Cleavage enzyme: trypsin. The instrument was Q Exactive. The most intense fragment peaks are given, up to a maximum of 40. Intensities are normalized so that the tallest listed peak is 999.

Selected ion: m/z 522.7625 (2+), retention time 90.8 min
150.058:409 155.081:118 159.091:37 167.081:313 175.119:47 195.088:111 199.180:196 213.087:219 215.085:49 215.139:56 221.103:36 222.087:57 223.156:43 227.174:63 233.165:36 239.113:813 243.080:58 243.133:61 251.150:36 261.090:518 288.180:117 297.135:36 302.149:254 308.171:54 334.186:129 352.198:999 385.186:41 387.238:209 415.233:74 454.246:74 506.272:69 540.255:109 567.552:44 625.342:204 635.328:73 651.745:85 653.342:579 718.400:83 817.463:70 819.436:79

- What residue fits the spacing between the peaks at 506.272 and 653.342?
  The distance between the peaks is 147.070, which fits the residue mass of phenylalanine (F), 147.068.

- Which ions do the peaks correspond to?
  352.20 b3; 239.11 b2; 653.34 b6; 261.09 y2-18; 150.06 y1; 302.15 internal PGF; 625.34 a6; 334.19 b3-18; 155.08 internal PG; 415.23 internal LPGF; 635.33 b6-18; 506.27 b5; 243.13 internal IE; 215.14 internal IE-28; 223.16 internal HL-28; 221.10 b2-18; 251.15 internal HL

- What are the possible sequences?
  THLPGFIEM
Reliability: 99%

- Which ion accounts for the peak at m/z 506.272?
  Identity of m/z 506.272: b5 - the first 5 residues (THLPG), charge 1+.

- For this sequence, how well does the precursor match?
  The theoretical m/z is 522.7628, which gives an error of -0.5 ppm.

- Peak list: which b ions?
  b2, b3, b5 and b6.